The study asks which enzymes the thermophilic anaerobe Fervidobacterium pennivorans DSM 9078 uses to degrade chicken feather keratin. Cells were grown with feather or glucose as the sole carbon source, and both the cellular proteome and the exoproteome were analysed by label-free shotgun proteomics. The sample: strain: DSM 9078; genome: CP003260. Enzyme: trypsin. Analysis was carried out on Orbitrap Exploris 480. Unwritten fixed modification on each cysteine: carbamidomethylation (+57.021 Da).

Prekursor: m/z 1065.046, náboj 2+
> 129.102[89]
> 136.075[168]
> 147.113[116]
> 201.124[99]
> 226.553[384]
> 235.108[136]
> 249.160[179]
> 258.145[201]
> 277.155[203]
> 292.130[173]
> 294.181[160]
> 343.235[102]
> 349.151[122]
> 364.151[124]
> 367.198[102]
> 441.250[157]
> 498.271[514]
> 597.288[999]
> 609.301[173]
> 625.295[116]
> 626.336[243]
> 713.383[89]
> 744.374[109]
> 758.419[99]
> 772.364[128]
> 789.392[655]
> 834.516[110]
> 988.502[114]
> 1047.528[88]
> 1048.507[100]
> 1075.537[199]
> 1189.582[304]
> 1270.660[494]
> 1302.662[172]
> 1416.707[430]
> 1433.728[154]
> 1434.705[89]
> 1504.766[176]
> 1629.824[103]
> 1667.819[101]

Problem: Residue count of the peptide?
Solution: It contains 20 residues.

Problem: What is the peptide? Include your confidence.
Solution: SLGLENVNLNSTENAQNALK
Reliability: confident, 99%

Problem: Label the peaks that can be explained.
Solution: 129.10 y1-H2O | 147.11 y1 | 201.12 b2 | 258.15 b3 | 597.29 b6-NH3 | 713.38 b7 | 758.42 y7 | 988.50 y9 | 1075.54 y10 | 1189.58 y11 | 1302.66 y12 | 1416.71 y13 | 1629.82 y15

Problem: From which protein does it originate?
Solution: Flagellin (Ferpe_1847, H9UEF4), residues 163 to 182.

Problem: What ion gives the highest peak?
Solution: That peak, m/z 597.288, is b6-NH3: the first 6 residues (SLGLEN), charge 1+ after loss of ammonia.

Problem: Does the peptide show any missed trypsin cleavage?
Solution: The peptide contains none.

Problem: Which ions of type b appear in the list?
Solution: b2, b3 and b7.